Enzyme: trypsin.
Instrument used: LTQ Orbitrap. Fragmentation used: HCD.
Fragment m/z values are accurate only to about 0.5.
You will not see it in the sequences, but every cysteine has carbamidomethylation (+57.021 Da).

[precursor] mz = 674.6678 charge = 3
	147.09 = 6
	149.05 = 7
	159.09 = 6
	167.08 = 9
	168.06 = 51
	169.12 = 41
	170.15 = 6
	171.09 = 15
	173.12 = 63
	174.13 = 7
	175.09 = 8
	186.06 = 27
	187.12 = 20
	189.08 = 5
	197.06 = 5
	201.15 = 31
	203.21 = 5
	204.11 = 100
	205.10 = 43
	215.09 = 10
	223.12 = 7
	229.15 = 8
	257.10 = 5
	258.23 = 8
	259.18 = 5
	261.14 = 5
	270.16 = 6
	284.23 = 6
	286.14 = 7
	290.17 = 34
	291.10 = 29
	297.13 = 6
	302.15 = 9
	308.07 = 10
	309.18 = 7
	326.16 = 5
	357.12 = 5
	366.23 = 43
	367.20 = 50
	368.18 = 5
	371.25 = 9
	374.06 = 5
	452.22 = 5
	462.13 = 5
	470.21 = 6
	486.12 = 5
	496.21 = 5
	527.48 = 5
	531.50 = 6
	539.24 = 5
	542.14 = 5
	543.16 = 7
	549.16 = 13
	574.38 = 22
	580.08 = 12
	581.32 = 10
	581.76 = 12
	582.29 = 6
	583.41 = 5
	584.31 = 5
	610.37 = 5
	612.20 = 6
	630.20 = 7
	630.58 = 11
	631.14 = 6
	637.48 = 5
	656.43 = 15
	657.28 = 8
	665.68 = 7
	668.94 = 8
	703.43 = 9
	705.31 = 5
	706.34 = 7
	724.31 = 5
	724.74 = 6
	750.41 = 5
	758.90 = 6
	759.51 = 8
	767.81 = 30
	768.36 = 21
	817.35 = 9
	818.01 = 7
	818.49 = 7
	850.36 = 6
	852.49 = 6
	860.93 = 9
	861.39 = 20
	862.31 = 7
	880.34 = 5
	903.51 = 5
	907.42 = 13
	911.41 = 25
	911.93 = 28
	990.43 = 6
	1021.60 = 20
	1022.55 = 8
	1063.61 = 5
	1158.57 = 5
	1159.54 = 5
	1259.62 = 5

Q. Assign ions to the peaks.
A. y(1) +R 175.09, y(5) 574.38, y(6) +E 703.43, y(7) +F 850.36, y(8) +G 907.42, y(9) +N 1021.60, y(10) +H 1158.57, y(10)(2+) 580.08, y(11) +T 1259.62, y(11)(2+) 630.58, y(14)(2+) +STS 767.81, y(15)(2+) +V 817.35, y(16)(2+) +S 861.39, y(17)(2+) +T 911.93, b(2) +SL 201.15, b(3) +T 302.15, b(3)-H2O 284.23, b(4)-H2O 371.25, a(2) 173.12, y(9) isotope 1022.55

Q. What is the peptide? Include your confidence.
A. SLTSVSTSTHNGFEGTIQR
How sure: 99%
Competing matches: -

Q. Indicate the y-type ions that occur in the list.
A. y1, y5, y6, y7, y8, y9, y10, y11, y14, y15, y16 and y17.

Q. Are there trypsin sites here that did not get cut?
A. Missed cleavages: none.